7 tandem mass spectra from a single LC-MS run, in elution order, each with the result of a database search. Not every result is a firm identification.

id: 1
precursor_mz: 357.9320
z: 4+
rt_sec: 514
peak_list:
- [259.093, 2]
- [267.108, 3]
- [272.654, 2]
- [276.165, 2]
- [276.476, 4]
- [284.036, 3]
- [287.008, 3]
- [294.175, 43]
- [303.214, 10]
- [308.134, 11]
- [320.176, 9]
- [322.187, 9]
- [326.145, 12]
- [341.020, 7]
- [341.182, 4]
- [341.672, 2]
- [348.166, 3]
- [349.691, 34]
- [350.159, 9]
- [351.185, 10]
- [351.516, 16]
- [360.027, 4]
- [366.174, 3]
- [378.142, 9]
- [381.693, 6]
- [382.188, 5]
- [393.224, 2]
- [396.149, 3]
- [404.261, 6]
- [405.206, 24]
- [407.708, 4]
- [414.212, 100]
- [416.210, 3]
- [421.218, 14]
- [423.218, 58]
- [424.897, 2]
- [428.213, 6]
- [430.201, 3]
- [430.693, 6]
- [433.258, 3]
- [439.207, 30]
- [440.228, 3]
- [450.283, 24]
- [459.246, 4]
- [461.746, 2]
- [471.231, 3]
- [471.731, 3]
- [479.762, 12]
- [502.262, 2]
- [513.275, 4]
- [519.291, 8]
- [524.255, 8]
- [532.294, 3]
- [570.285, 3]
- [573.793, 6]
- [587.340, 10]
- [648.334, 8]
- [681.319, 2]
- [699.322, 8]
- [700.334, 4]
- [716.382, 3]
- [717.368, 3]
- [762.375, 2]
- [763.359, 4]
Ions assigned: 303.214 y2; 404.261 y3; 519.291 y4; 648.334 y5; 762.375 y6; 381.693 y6^2; 439.207 y7^2; 326.145 b3; 428.213 b11^3; 502.262 y4-NH3; 430.201 y7-H2O^2; 430.693 y7-NH3^2; 308.134 b3-H2O; 421.218 b4-H2O; 382.188 b7-H2O^2
Candidates:
#1 THSLIN[Deamidated]NEDTRK (50%)
#2 THSLINN[Deamidated]EDTRK (45%)
The site of the modification is ambiguous.
Protein: PrkA protein (prkA, Q1D060)
Neutral mass: 1427.699 Da

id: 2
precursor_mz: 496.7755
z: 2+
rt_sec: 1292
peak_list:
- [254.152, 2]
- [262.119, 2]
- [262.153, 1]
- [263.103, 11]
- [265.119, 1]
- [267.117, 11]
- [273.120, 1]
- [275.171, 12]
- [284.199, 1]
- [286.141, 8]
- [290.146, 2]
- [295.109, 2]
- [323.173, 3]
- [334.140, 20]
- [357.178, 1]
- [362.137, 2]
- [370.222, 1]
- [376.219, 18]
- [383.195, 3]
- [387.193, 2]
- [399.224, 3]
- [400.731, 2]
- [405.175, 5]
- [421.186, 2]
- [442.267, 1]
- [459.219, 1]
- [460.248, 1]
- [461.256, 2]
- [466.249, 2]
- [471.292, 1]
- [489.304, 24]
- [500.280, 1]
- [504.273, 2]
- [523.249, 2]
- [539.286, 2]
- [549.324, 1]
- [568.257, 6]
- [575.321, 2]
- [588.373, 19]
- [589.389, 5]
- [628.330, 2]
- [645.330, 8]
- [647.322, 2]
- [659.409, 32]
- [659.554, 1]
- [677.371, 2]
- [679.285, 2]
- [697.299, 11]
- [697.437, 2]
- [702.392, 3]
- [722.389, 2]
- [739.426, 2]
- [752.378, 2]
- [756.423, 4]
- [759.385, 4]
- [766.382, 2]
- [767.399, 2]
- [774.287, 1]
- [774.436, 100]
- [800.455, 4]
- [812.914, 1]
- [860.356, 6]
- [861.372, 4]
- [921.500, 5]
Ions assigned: 275.171 y3; 376.219 y4; 489.304 y5; 588.373 y6; 659.409 y7; 774.436 y8; 921.500 y9; 461.256 y9^2; 334.140 b3; 405.175 b4; 471.292 y5-H2O; 756.423 y8-H2O; 263.103 int(FD); 284.199 int(AVL); 286.141 int(DAV); 399.224 int(DAVL)
Candidates:
#1 AFDAVLTGAK (99%)
Protein: Medium-chain fatty acid--CoA ligase (alkK, Q1CYM5)
Neutral mass: 991.536 Da

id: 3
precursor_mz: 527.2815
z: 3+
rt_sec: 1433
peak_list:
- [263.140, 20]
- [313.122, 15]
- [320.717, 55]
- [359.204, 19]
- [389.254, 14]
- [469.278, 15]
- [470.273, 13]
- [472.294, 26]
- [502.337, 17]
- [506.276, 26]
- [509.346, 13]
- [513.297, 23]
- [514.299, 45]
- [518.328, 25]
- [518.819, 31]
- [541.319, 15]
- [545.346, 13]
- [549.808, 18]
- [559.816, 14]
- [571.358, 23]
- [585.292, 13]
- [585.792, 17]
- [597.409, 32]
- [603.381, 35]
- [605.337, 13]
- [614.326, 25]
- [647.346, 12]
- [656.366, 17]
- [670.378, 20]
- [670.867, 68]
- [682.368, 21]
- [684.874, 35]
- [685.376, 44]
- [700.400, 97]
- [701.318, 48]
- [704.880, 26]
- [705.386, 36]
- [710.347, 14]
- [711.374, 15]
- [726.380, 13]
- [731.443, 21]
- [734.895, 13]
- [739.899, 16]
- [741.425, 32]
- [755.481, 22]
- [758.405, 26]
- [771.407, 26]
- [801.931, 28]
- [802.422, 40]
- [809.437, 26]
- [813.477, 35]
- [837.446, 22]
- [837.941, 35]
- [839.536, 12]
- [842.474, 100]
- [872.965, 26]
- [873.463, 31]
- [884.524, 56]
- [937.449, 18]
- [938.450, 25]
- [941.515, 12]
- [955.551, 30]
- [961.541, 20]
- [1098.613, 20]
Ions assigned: 389.254 y3; 502.337 y4; 603.381 y5; 731.443 y6; 647.346 y11^2; 701.318 b6; 359.204 a3
Candidates:
#1 ERTANEFQTLLTR with an M+1 precursor (70%)
Neutral mass: 1578.823 Da (M+1 peak)

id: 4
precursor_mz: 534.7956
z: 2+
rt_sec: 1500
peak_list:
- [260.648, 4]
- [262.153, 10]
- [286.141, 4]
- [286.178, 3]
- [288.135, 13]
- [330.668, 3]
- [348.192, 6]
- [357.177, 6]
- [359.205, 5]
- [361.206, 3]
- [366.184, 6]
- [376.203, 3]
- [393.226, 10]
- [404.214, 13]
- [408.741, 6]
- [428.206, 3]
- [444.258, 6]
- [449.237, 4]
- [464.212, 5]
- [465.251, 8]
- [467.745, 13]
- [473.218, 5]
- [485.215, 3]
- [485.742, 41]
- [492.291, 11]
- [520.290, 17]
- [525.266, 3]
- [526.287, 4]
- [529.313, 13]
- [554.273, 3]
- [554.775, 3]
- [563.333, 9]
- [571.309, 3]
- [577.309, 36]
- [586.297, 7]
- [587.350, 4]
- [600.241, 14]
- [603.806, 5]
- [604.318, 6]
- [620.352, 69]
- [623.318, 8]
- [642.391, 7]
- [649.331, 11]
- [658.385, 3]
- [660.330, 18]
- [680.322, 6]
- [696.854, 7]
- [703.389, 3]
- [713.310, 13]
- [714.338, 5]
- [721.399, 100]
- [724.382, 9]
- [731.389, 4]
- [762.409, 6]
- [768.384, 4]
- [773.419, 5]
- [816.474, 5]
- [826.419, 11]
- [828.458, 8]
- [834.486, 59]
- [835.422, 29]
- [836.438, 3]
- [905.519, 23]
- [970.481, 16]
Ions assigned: 393.226 y3; 492.291 y4; 563.333 y5; 620.352 y6; 721.399 y7; 361.206 y7^2; 834.486 y8; 905.519 y9; 348.192 b3; 449.237 b4; 376.203 y3-NH3; 703.389 y7-H2O; 816.474 y8-H2O; 408.741 y8-H2O^2; 444.258 y9-H2O^2; 526.287 p-NH3^2; 286.178 int(ALT)
Candidates:
#1 YALTGAVFAR (99%)
Protein: L-glutamate gamma-semialdehyde dehydrogenase (pruA, Q1CZZ5)
Neutral mass: 1067.577 Da

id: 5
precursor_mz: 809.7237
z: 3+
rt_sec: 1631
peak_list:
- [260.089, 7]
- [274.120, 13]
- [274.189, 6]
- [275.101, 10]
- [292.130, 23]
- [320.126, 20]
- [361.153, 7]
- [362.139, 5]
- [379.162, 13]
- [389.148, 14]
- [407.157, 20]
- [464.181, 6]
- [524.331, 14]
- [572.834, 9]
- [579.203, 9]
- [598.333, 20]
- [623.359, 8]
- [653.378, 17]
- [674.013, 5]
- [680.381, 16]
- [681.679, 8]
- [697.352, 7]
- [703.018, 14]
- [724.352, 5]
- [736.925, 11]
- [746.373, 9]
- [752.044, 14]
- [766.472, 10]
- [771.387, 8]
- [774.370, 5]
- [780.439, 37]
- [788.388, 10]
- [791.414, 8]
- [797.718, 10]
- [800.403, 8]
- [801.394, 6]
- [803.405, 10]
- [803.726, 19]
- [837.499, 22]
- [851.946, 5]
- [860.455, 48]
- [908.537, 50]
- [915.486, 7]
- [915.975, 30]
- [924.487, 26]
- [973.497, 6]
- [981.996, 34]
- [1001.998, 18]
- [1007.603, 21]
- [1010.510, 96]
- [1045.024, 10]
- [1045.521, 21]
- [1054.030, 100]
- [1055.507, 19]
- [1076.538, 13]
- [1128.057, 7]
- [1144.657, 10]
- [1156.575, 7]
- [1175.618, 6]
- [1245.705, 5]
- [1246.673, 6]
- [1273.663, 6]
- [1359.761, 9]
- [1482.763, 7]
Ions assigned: 274.189 y2; 524.331 y4; 653.378 y5; 837.499 y7; 908.537 y8; 1007.603 y9; 1144.657 y10; 572.834 y10^2; 1245.705 y11; 623.359 y11^2; 1359.761 y12; 680.381 y12^2; 736.925 y13^2; 780.439 y14^2; 860.455 y15^2; 924.487 y16^2; 981.996 y17^2; 1010.510 y18^2; 1054.030 y19^2; 703.018 y19^3; 752.044 y20^3; 320.126 b3; 407.157 b4; 464.181 b5; 579.203 b6; 851.946 y15-NH3^2; 915.486 y16-H2O^2; 915.975 y16-NH3^2; 973.497 y17-NH3^2; 1001.998 y18-NH3^2; 1045.024 y19-H2O^2; 1045.521 y19-NH3^2; 389.148 b4-H2O; 292.130 a3; 379.162 a4; 803.726 p-NH3^3; 260.089 int(SGD); 361.153 int(C[Carbamidomethyl]SL)
Candidates:
#1 N[Deamidated]GFSGDQC[Carbamidomethyl]SLNTHVAAIEHIVR with an M+1 precursor (90%)
Protein: NADP oxidoreductase, coenzyme F420-dependent (MXAN_2154, Q1DAE6)
Neutral mass: 2426.149 Da (M+1 peak)

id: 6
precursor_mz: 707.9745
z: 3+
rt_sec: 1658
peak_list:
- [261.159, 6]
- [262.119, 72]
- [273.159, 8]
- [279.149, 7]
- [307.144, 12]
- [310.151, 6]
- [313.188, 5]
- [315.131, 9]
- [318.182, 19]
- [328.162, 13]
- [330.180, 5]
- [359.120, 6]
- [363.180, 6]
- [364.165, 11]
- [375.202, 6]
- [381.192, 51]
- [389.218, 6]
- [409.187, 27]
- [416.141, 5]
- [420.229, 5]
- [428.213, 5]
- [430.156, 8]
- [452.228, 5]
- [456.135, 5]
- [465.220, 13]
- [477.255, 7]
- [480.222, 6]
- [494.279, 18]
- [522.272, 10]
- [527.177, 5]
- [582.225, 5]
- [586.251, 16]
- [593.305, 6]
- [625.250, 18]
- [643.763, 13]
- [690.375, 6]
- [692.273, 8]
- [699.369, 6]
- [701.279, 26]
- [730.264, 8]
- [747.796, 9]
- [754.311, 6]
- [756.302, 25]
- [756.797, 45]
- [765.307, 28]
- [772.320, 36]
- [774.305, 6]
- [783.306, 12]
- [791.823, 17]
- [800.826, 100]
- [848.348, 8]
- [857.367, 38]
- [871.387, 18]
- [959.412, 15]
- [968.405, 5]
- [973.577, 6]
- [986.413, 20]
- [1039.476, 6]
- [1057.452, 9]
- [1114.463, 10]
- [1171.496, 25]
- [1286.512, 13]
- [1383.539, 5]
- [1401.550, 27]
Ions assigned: 328.162 y3; 465.220 y4; 625.250 y5; 772.320 y6; 871.387 y7; 986.413 y8; 1057.452 y9; 1114.463 y10; 1171.496 y11; 586.251 y11^2; 1286.512 y12; 643.763 y12^2; 1401.550 y13; 701.279 y13^2; 765.307 y14^2; 800.826 y15^2; 857.367 y16^2; 959.412 y18^2; 262.119 b3; 409.187 b4; 522.272 b5; 593.305 b6; 310.151 y3-H2O; 754.311 y6-H2O; 968.405 y8-H2O; 1383.539 y13-H2O; 692.273 y13-H2O^2; 756.302 y14-H2O^2; 756.797 y14-NH3^2; 791.823 y15-H2O^2; 381.192 a4; 494.279 a5; 261.159 int(FI); 313.188 int(IAQ); 315.131 int(AQD); 318.182 int(GFI); 359.120 int(QDD); 389.218 int(GFIA); 416.141 int(QDDG); 428.213 int(IAQD); 430.156 int(AQDD); 582.225 int(FC[Carbamidomethyl]HH)
Candidates:
#1 GFGFIAQDDGGADVFC[Carbamidomethyl]HHTA (99%)
Protein: Cold-shock protein CspA (cspA, Q1DBV4)
Neutral mass: 2120.902 Da

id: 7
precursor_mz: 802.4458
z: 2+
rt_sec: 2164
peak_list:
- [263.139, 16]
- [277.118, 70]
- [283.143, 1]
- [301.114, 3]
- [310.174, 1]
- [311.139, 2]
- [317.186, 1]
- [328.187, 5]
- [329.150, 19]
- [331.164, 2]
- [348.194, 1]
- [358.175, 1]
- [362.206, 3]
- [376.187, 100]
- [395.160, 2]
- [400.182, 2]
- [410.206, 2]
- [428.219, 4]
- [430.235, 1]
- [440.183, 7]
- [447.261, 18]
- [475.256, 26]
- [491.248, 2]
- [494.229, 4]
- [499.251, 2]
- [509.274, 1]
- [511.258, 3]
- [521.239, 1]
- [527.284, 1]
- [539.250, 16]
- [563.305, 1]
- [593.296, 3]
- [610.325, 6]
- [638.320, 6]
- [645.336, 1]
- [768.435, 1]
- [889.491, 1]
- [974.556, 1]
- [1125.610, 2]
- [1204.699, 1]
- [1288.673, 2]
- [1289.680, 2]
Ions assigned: 301.114 b3; 400.182 b4; 499.251 b5; 768.435 b7; 1125.610 b10; 563.305 b10^2; 1288.673 b11; 1289.680 b11 isotope
Candidates:
#1 DGQVVIRPIM[Oxidation]YIAL (70%)
#2 DGQVVIRP[Oxidation]IMYIAL (10%)
The site of the modification is ambiguous.
Neutral mass: 1602.877 Da

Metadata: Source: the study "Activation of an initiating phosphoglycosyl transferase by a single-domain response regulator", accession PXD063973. Species sampled: Myxococcus xanthus DK 1622. Cells grown exponentially in 1% CTT broth; whole-cell SLS lysis, trypsin digest and DIA, or biotin labelling, streptavidin pull-down and on-bead digest with DDA; nanoLC C18, Orbitrap Exploris 480, HCD. Protein cleavage by trypsin. Spectra were recorded on Orbitrap Exploris 480 using HCD fragmentation.